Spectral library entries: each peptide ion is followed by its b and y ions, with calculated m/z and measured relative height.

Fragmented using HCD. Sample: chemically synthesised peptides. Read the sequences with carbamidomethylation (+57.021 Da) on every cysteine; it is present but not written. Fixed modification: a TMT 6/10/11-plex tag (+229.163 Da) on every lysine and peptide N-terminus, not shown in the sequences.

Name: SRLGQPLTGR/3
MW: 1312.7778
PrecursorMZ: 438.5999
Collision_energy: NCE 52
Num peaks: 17
175.119 100 y1
232.140 31 y2
237.155 34 b2^2+
272.166 4 y5^2+
293.697 3 b3^2+
317.202 37 b1
322.208 23 b4^2+
333.188 54 y3
386.237 58 b5^2+
434.764 13 b6^2+
446.272 38 y4
473.303 6 b2
543.325 41 y5
643.409 23 b4
728.405 10 y7
771.467 6 b5
841.489 4 y8

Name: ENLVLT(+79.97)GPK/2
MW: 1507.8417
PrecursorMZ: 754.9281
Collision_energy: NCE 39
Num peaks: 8
359.213 41 b1
376.276 53 y1
473.256 74 b2
473.328 67 y2
530.350 79 y3
586.340 100 b3
685.408 82 b4
798.492 22 b5

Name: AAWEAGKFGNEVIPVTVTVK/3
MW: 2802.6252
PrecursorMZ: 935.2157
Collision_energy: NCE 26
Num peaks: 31
301.207 3 b1
372.244 3 b2
376.276 6 y1
475.344 3 y2
486.818 4 y7^2+
543.360 3 y8^2+
558.324 1 b3
576.392 7 y3
586.845 2 b7^2+
660.379 4 b8^2+
675.460 3 y4
687.366 3 b4
688.890 1 b9^2+
745.911 3 b10^2+
776.508 5 y5
810.433 11 b11^2+
859.967 29 b12^2+
875.576 1 y6
916.509 100 b13^2+
965.035 2 b14^2+
972.629 44 y7
1014.570 5 b15^2+
1023.622 2 y15^2+
1059.140 2 y16^2+
1065.093 3 b16^2+
1085.713 5 y8
1114.628 2 b17^2+
1123.662 2 y17^2+
1184.782 1 y9
1214.686 1 b19^2+
1216.701 1 y18^2+